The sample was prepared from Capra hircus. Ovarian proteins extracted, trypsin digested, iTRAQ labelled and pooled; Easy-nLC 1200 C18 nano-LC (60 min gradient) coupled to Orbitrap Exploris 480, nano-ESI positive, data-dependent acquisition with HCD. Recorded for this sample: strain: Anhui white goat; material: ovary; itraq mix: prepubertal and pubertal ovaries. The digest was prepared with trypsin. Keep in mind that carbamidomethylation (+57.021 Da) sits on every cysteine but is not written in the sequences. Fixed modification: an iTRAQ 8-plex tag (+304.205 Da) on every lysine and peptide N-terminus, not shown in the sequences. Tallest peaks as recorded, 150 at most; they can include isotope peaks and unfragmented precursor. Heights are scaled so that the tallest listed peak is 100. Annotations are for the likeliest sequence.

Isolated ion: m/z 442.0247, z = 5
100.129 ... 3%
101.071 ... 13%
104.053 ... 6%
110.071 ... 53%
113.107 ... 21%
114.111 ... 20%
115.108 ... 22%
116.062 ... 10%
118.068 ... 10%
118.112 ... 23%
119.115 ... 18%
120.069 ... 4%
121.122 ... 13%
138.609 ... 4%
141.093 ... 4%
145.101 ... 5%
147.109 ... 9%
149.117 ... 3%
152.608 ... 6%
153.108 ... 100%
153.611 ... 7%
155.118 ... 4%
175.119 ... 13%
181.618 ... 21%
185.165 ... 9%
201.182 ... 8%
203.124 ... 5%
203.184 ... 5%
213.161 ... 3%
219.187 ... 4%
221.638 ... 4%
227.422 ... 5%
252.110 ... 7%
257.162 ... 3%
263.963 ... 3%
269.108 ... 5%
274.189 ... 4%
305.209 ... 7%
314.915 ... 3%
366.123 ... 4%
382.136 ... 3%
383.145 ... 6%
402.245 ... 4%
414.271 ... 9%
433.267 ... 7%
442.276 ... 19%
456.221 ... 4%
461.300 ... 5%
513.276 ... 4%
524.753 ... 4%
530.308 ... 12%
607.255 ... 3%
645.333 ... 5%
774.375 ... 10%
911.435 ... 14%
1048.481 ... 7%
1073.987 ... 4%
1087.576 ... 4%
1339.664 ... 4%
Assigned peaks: y1 +R = 175.12, y2 +V = 274.19, y3 +Q = 402.25, y4 +Q = 530.31, y5 +D = 645.33, y6 +E = 774.38, y7 +H = 911.44, y7 2+ = 456.22, y8 +H = 1048.48, y8 2+ = 524.75, b1 +Q = 433.27, y2-NH3 = 257.16, y4-NH3 = 513.28, int. HED = 382.14, Imm-Q = 101.07, Imm-M = 104.05, Imm-H = 110.07, tag reporter = 113.11, tag reporter = 114.11, tag reporter = 115.11, tag reporter = 118.11, tag reporter = 119.12, tag reporter = 121.12
Best hit: QLVMNHMHHEDQQVR, 0.99
Modifications: only the fixed ones; Elemental formula: C85[13C]7H148N31[15N]O27S2; Calculated monoisotopic mass: 2205.0838 Da; Share of listed intensity explained: 48%; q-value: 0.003